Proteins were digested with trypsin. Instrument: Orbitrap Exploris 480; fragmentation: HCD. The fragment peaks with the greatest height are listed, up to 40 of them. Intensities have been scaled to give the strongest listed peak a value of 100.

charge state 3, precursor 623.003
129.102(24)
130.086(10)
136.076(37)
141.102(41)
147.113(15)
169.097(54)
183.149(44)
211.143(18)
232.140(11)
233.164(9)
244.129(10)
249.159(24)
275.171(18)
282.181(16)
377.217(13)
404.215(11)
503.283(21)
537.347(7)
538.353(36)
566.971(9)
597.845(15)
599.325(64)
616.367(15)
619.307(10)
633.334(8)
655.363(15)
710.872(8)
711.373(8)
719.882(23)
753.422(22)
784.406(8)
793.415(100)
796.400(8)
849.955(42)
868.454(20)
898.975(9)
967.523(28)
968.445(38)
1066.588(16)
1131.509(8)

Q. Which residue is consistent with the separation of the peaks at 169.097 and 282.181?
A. Observed 113.084, residue mass 113.084, matched to leucine or isoleucine (L/I).

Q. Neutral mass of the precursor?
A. The m/z less the proton mass (1.00728), all multiplied by 3, is 1865.987 Da.

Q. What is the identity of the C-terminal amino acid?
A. Lysine, written K.

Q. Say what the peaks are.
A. 129.10 -> y1-H2O, 130.09 -> y1-NH3, 141.10 -> a2, 147.11 -> y1, 169.10 -> b2, 183.15 -> internal PI-CO, 211.14 -> internal PI, 244.13 -> internal DK, 275.17 -> y3, 282.18 -> b3, 377.22 -> y7²⁺, 404.22 -> y4, 503.28 -> y5, 566.97 -> y15³⁺, 597.85 -> y11²⁺, 599.33 -> y16³⁺, 616.37 -> y6, 655.36 -> y12²⁺, 710.87 -> y13-H2O²⁺, 711.37 -> y13-NH3²⁺, 719.88 -> y13²⁺, 753.42 -> y7, 784.41 -> y14-H2O²⁺, 793.42 -> y14²⁺, 849.96 -> y15²⁺, 868.45 -> y8, 967.52 -> y9, 1066.59 -> y10

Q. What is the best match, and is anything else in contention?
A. APIFEDKVVDHIVEGAK 99%